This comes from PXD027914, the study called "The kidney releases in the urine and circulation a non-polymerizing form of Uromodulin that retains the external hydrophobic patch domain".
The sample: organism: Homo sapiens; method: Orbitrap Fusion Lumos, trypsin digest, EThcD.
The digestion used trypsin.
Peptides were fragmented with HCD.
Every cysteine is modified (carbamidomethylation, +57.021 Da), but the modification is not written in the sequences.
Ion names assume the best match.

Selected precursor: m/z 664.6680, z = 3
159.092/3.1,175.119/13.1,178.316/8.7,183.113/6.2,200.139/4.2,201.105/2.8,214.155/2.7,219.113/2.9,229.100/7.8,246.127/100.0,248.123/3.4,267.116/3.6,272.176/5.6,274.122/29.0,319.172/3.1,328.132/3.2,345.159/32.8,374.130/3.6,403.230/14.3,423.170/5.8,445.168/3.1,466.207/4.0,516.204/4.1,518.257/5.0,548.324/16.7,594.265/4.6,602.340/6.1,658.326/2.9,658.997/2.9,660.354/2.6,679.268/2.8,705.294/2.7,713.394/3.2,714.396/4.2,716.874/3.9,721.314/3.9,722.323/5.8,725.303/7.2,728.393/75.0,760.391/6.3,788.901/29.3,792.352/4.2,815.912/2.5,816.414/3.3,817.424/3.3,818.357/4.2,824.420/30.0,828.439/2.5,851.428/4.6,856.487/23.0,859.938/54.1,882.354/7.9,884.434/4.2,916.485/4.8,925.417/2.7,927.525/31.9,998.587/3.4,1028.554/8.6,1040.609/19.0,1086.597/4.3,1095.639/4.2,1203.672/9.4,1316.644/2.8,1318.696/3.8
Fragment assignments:
mz,ion
175.12,y(1)
403.23,y(3)
518.26,y(4)
728.39,y(6)
856.49,y(7)
927.53,y(8)
1040.61,y(9)
1203.67,y(10)
602.34,y(10)++
1318.70,y(11)
716.87,y(12)++
760.39,y(13)++
788.90,y(14)++
824.42,y(15)++
859.94,y(16)++
916.49,y(17)++
274.12,b(2)
345.16,b(3)
815.91,y(15)-NH3++
851.43,y(16)-NH3++
246.13,a(2)
659.00,precursor-NH3+++
200.14,int. AK
374.13,int. GSND
816.41,y(15)-NH3++ isotope
Putative IDs: {"CLAAGSNDYLAKPIDLDR": "99%"}
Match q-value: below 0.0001
Observed mass: 1990.982 Da
Order taken from the database: P13-I14, L16-D17